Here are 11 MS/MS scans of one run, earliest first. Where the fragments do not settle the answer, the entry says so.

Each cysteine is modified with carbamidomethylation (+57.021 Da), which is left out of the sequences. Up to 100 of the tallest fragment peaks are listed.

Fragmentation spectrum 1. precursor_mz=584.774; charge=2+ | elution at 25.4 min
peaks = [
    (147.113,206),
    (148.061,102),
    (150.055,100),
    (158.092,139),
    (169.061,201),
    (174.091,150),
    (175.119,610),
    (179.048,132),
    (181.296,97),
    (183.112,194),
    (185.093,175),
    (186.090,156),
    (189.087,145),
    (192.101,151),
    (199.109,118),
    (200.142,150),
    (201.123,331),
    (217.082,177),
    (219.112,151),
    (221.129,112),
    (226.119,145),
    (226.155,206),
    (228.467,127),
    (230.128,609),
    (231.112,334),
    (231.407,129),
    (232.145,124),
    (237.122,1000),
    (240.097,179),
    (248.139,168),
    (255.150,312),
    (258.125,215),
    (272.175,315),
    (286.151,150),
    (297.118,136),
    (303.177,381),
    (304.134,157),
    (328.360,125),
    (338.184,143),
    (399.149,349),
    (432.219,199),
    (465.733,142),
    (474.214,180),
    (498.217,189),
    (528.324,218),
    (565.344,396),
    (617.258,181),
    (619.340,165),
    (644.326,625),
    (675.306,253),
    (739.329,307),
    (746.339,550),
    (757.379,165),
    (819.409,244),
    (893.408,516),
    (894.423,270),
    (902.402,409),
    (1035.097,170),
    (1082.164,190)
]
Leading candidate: QFFANEEQR
Certainty: fairly high
Other possibilities: none
Peaks accounted for:
ion	m/z
y1+	175.119
y2+	303.177
y3+	432.219
y5+	675.306
y6+	746.339
y7+	893.408
y1-NH3+	158.092
y2-NH3+	286.151
b2-H2O+	258.125
a2+	248.139

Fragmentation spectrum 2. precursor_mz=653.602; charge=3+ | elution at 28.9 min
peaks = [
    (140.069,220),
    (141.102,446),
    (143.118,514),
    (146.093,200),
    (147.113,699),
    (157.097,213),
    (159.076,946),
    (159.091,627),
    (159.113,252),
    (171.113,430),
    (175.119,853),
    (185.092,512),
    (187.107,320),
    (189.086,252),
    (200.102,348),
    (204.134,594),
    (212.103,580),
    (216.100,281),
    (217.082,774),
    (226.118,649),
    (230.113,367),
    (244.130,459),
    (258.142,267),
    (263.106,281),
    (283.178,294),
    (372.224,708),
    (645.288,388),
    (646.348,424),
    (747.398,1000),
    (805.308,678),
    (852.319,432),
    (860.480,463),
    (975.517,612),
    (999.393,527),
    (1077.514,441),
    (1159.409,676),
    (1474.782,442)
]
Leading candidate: VAADNSELCGHCFYCR
Certainty: fairly high
Other possibilities: none
Peaks accounted for:
ion	m/z
y1+	175.119
y4+	645.288
y5+	805.308
y7+	999.393
y8+	1159.409
b2+	171.113
a2+	143.118

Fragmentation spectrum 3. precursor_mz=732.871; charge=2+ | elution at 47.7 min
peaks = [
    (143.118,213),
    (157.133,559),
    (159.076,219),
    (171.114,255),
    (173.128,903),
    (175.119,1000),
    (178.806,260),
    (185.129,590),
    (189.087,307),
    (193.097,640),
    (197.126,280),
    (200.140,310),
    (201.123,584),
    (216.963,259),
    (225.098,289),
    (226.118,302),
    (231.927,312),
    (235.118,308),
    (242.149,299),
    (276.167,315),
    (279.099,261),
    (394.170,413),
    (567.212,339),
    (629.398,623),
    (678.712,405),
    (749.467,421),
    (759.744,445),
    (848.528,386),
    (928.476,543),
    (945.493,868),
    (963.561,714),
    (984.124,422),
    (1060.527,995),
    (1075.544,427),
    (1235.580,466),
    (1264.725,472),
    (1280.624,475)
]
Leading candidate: LAGYDNSDELVLR
Certainty: fairly high
Other possibilities: none
Peaks accounted for:
ion	m/z
y1+	175.119
y5+	629.398
y8+	945.493
y9+	1060.527
y11+	1280.624
b2+	185.129
b3+	242.149
y8-NH3+	928.476
a2+	157.133

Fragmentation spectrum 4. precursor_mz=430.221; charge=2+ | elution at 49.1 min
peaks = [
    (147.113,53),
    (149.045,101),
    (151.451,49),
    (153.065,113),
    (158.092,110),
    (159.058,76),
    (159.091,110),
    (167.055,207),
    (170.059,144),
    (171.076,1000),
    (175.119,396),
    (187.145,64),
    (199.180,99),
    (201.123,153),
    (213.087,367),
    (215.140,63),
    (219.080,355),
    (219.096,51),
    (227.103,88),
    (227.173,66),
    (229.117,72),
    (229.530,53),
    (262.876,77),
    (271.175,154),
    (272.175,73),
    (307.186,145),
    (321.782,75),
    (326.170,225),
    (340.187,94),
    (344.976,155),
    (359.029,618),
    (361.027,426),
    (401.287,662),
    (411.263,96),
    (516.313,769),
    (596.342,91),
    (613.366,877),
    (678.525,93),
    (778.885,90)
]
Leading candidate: DMPDLLR
Certainty: medium
Other possibilities: none
Peaks accounted for:
ion	m/z
y1+	175.119
y3+	401.287
y4+	516.313
y5+	613.366
y5++	307.186
y1-NH3+	158.092
y2-NH3+	271.175
y5-NH3+	596.342
a2+	219.080
int(DL-CO)	201.123
int(PD)	213.087
int(DL)	229.117
int(PDL)	326.170

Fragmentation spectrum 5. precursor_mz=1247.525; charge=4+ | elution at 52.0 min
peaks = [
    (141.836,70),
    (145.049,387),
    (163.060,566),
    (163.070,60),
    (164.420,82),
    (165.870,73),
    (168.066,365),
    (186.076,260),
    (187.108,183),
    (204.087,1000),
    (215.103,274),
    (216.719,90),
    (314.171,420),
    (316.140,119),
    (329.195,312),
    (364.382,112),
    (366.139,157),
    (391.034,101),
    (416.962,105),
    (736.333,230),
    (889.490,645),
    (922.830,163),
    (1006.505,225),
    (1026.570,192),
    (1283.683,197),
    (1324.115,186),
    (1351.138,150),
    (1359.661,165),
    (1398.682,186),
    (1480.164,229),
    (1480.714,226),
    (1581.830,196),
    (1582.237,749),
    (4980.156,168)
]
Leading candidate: unassigned

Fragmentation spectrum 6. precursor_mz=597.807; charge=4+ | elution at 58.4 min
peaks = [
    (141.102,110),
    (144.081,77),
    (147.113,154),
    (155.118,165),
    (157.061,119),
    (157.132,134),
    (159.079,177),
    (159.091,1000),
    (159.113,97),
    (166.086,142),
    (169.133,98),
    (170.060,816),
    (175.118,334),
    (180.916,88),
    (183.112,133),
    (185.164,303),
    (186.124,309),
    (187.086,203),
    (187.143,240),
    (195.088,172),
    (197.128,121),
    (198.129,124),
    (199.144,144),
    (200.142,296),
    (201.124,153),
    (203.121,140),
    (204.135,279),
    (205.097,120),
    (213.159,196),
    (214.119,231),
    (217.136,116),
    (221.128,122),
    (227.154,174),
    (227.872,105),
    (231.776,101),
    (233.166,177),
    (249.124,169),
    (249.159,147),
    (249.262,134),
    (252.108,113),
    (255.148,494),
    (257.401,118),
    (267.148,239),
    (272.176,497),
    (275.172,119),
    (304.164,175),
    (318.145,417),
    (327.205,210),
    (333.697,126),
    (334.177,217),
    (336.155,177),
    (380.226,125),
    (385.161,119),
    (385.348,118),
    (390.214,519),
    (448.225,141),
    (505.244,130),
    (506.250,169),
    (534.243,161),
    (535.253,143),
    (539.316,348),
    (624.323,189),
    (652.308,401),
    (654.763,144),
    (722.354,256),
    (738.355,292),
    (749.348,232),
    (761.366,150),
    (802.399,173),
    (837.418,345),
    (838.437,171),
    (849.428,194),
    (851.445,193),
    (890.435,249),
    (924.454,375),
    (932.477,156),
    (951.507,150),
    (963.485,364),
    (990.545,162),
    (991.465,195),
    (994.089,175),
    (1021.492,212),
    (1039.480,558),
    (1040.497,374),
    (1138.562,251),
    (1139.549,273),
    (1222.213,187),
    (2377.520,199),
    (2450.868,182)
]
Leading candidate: none found

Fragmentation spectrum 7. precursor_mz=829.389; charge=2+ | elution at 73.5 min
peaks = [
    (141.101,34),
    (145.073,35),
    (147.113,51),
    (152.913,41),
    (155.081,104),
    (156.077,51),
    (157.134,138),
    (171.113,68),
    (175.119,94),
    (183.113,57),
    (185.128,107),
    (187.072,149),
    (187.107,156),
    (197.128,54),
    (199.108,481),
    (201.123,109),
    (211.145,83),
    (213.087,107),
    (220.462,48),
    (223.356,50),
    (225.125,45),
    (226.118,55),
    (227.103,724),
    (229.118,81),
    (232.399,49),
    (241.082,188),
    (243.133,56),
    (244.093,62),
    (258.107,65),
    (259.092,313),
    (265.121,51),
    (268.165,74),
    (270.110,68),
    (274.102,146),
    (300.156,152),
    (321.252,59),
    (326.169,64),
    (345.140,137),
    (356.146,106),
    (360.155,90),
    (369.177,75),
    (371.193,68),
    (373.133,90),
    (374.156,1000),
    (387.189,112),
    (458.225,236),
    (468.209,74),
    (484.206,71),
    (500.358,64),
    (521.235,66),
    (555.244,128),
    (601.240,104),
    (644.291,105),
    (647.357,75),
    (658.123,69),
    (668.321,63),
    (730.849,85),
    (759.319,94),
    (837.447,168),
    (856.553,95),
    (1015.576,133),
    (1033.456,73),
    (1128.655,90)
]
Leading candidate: no confident match

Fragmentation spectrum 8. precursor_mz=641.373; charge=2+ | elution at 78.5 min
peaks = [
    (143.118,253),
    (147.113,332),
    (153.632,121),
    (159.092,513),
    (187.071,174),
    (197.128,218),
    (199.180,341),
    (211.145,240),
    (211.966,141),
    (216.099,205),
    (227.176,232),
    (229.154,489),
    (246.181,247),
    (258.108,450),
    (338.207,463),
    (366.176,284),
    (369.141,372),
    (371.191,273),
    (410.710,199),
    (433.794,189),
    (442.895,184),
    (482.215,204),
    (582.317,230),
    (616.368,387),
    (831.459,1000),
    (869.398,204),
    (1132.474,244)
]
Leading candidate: (-17.03)-QLLLSQGEALVK
Certainty: fairly high
Other possibilities: none
Peaks accounted for:
ion	m/z
y1+	147.113
y2+	246.181
y6+	616.368
y8+	831.459
b3+	338.207
y2-NH3+	229.154
a2+	197.128
int(GEA)	258.108
int(GEAL)	371.191

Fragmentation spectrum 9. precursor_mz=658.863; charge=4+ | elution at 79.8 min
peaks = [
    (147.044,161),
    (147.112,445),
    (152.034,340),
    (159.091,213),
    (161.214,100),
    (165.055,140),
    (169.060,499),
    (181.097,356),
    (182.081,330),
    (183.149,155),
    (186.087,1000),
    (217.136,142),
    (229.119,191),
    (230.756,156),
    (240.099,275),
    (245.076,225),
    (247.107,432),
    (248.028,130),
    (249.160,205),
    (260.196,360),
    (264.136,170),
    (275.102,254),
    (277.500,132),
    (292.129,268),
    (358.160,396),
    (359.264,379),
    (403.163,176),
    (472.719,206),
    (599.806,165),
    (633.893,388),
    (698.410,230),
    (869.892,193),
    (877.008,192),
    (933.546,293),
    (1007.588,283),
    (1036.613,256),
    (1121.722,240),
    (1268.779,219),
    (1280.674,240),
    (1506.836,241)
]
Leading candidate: GQYQQYLDELKPLREELGIVLK
Certainty: low
Other possibilities: none
Peaks accounted for:
ion	m/z
y1+	147.112
y2+	260.196
y3+	359.264
y11++	633.893
b2+	186.087
b2-NH3+	169.060
int(LDE)	358.160

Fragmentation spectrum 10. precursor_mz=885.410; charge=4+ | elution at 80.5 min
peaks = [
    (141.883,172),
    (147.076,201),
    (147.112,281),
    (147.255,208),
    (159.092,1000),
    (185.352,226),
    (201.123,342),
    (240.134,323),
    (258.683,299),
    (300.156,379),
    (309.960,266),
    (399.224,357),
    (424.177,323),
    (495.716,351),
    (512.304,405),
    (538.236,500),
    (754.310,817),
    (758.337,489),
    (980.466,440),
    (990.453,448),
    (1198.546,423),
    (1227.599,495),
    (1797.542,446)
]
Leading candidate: unknown

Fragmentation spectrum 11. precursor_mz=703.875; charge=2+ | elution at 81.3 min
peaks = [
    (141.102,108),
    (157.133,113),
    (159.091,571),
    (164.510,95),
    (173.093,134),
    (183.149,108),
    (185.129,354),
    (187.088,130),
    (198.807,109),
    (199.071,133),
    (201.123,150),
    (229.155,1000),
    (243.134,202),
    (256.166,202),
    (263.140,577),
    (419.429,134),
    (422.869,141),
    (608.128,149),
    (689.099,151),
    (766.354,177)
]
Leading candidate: none found

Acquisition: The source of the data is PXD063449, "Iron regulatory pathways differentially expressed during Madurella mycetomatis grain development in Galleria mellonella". Origin (species): Madurella mycetomatis. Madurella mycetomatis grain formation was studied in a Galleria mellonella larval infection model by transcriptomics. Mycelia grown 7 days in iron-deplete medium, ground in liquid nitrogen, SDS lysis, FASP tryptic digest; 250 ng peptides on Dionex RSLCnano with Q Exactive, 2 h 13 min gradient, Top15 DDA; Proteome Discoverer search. Sample details: strain: MM55; material: mycelia; treatment: iron limitation; time: 7 days; medium: iron-deplete yeast nitrogen base with glucose and glutamine, pH 6.5; extract: SDS lysate, FASP tryptic digest. Proteins were digested with trypsin. Tandem mass spectra were obtained on Q Exactive by means of HCD fragmentation.